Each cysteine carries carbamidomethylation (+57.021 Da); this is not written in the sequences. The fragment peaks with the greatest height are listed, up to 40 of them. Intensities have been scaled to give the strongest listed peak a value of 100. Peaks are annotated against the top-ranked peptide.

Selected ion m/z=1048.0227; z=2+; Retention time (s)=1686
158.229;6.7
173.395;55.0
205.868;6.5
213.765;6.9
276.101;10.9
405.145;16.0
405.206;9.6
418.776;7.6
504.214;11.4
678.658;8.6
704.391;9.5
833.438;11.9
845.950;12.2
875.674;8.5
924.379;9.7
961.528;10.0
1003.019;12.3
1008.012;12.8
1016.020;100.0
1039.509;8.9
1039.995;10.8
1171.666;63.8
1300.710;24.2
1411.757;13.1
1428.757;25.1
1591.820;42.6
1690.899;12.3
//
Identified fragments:
mz,ion
405.206,y3 +TER
704.391,y6 +SLV
833.438,y7 +E
961.528,y8 +K
1171.666,y10 +PI
1300.710,y11 +E
1428.757,y12 +Q
1591.820,y13 +Y
1690.899,y14 +V
845.950,y14(2+)
276.101,b2 +M[Oxidation]Q
405.145,b3 +E
504.214,b4 +V
924.379,b7 +YQE
1411.757,y12-NH3
1016.020,parent-CH4SO(2+)
1039.509,parent-NH3(2+)
Interpretation: M[Oxidation]QEVYQEPIKESLVTER
Estimated confidence: 99%
Mods: oxidation on M1
Calculated monoisotopic mass: 2094.0303 Da
Mass error: +0.3 ppm
Intensity explained: 74%
Cleavages seen: 10 of 16
Protein match: Putative oxidoreductase (FEAC_05060, A0A0D8FWX2)
Position in protein: 107-123
Taxon: Ferrimicrobium acidiphilum

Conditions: Species sampled: Ferrimicrobium acidiphilum DSM 19497. The proteins had been digested by trypsin. Instrument = Orbitrap Fusion; fragmentation = HCD.